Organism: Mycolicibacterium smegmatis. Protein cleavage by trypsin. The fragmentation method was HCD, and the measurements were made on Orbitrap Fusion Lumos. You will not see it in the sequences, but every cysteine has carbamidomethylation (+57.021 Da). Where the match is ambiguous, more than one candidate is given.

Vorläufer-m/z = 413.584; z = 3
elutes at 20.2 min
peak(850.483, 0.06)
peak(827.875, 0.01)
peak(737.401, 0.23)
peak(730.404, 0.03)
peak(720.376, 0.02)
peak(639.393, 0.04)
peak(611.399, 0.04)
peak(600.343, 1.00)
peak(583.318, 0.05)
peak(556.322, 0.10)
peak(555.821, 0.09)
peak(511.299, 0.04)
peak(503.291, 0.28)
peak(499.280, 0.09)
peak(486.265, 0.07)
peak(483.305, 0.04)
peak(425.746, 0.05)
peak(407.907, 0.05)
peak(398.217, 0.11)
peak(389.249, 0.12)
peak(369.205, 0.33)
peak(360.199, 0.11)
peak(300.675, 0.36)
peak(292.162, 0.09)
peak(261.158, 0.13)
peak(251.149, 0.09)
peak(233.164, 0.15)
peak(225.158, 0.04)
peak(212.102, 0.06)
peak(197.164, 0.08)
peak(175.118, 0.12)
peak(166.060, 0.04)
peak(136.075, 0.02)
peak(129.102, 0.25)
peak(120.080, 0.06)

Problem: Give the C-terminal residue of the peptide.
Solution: Arginine, R.

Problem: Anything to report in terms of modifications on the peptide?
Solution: None.

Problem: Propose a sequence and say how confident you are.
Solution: KLFIHPNTLR
Reliability: confident
Other possibilities: none

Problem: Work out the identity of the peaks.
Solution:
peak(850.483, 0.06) b7
peak(827.875, 0.01) ?
peak(737.401, 0.23) y6
peak(730.404, 0.03) ?
peak(720.376, 0.02) y6-NH3
peak(639.393, 0.04) b5
peak(611.399, 0.04) a5
peak(600.343, 1.00) y5
peak(583.318, 0.05) y5-NH3
peak(556.322, 0.10) y9(2+)+i
peak(555.821, 0.09) y9(2+)
peak(511.299, 0.04) internal LFIH
peak(503.291, 0.28) y4
peak(499.280, 0.09) y8(2+)
peak(486.265, 0.07) y4-NH3
peak(483.305, 0.04) ?
peak(425.746, 0.05) b7(2+)
peak(407.907, 0.05) parent-NH3(3+)
peak(398.217, 0.11) internal FIH
peak(389.249, 0.12) b3
peak(369.205, 0.33) y6(2+)
peak(360.199, 0.11) y6-H2O(2+)
peak(300.675, 0.36) y5(2+)
peak(292.162, 0.09) y5-NH3(2+)
peak(261.158, 0.13) internal LF
peak(251.149, 0.09) internal IH
peak(233.164, 0.15) internal LF-CO
peak(225.158, 0.04) b2-NH3
peak(212.102, 0.06) internal PN
peak(197.164, 0.08) ?
peak(175.118, 0.12) y1
peak(166.060, 0.04) ?
peak(136.075, 0.02) ?
peak(129.102, 0.25) ?
peak(120.080, 0.06) imm. F